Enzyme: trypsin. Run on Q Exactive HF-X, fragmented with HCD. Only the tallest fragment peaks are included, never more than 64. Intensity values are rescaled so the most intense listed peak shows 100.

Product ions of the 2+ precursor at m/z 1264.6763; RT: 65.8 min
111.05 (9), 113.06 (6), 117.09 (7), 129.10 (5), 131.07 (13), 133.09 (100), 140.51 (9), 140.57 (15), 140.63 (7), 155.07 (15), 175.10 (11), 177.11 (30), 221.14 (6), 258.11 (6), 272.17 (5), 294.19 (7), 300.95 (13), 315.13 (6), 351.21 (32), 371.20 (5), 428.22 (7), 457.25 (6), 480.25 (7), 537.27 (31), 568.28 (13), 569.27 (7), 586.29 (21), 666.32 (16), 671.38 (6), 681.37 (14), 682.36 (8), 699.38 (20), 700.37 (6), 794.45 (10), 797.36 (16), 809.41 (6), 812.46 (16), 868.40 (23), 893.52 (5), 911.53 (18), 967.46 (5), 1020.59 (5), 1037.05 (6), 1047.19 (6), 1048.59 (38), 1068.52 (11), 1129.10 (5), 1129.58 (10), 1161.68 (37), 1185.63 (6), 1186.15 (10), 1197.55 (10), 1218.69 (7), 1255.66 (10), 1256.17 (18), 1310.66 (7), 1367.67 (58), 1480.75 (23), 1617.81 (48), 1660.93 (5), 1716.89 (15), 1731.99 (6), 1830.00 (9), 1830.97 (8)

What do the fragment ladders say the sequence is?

Precursor neutral mass is 2527.338 Da (m/z 1264.6763, charge state 2+).

For the y series, read from the C-terminus and start from water plus a proton (19.018):
y2 294.19: +275.17 = tentatively F + K, order unknown
y3 351.21: +57.02 = G
y4 480.25: +129.04 = E
y5 537.27: +57.02 = G
y6 666.32: +129.05 = E
y7 797.36: +131.04 = M
y8 868.40: +71.04 = A
y9 967.46: +99.06 = V
y10 1068.52: +101.06 = T
y11 1197.55: +129.03 = E
y13 1367.67: +170.12 = tentatively A + V, or G + L/I, order unknown
y14 1480.75: +113.08 = L/I
y15 1617.81: +137.06 = H
y16 1716.89: +99.08 = V
How far from the last y ion to MH+? 811.46 = a gap of unknown composition

For the b series, read from the N-terminus and start from a proton (1.007):
b 272.17: +271.16 = a gap of unknown composition
b 457.25: +185.08 = tentatively A + N, or G + Q, order unknown
b 586.29: +129.04 = E
b 699.38: +113.09 = L/I
b 812.46: +113.08 = L/I
b 911.53: +99.07 = V
b 1048.59: +137.06 = H
b 1161.68: +113.09 = L/I
b 1218.69: +57.01 = G
b 1660.93: +442.24 = a gap of unknown composition

Given the precursor mass, the b ion at 1218.69 and the y ion at 1197.55 break bonds that are 113.11 apart: L/I

Together the steps give <271.16><185.08>ELLVHLGLETVAMEGEG<275.17>, with each open stretch written as its mass. Read L as L or I.

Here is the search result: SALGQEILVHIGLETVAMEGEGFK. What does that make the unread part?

271.16: SAL, 271.153 by calculation
185.08: GQ, 185.080 by calculation
275.17: FK, 275.163 by calculation
Its calculated mass is 2527.299 Da, and the precursor gives 2527.338.

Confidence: 0.99
Peak labels:
294.19  y2
351.21  y3
480.25  y4
537.27  y5
666.32  y6
797.36  y7
868.40  y8
967.46  y9
1068.52  y10
1197.55  y11
1310.66  y12
1367.67  y13
1480.75  y14
1617.81  y15
809.41  y15²⁺
1716.89  y16
1830.00  y17
1129.10  y21²⁺
1185.63  y22²⁺
272.17  b3
457.25  b5
586.29  b6
699.38  b7
812.46  b8
911.53  b9
1048.59  b10
1161.68  b11
1218.69  b12
1660.93  b16
1731.99  b17
129.10  y1-H2O
568.28  b6-H2O
569.27  b6-NH3
681.37  b7-H2O
682.36  b7-NH3
794.45  b8-H2O
893.52  b9-H2O
671.38  a7
1020.59  a10
1255.66  precursor-H2O²⁺
1256.17  precursor-NH3²⁺
258.11  internal QE
315.13  internal GQE
371.20  internal QEI
428.22  internal LGQE